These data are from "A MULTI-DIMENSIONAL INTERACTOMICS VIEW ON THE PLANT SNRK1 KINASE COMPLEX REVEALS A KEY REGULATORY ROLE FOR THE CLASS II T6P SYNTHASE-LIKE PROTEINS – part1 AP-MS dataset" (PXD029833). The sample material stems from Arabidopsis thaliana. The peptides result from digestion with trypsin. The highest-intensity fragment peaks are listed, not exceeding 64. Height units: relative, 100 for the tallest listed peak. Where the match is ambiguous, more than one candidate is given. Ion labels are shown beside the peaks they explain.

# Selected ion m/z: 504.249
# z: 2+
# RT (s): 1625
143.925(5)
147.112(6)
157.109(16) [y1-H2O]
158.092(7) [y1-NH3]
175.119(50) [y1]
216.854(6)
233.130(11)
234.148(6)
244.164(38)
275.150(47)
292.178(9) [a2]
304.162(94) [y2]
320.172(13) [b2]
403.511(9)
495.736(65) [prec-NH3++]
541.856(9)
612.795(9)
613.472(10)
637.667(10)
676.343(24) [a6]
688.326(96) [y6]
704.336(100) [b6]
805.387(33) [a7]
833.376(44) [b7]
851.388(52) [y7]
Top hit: RYPTGEER 98%
Modifications: none | Chemical formula: C42H66N14O15 | Observed mass: 1006.483 Da